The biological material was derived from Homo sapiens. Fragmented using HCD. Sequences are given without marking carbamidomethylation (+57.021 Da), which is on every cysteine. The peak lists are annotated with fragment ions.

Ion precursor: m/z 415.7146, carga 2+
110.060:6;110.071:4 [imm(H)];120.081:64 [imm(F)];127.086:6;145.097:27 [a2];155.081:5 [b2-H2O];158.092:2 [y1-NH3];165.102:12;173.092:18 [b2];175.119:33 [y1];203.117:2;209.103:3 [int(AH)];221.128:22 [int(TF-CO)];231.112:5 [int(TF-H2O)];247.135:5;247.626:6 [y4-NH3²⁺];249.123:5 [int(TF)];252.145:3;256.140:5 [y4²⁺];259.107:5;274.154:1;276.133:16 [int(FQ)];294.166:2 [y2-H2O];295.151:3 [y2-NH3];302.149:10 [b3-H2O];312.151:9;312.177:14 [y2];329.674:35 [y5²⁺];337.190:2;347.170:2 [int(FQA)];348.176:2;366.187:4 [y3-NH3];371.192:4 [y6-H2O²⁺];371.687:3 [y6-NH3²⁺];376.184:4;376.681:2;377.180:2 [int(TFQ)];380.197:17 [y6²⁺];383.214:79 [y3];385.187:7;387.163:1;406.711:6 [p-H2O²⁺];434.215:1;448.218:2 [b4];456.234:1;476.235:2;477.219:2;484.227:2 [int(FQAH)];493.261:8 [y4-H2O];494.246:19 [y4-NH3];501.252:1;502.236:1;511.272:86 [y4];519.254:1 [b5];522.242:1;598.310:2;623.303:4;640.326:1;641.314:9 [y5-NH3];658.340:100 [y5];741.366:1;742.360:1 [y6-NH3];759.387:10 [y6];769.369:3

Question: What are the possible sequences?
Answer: ATFQAHR (prob. 99%)

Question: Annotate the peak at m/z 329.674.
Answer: Assignment for m/z 329.674: y5²⁺, i.e. the last 5 residues (FQAHR), charge 2+.

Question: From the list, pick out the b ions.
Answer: b2, b4 and b5.

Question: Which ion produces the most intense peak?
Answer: The peak at m/z 658.340 is assigned to y5, which represents the last 5 residues (FQAHR), charge 1+.

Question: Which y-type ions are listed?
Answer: y1, y2, y3, y4, y5 and y6.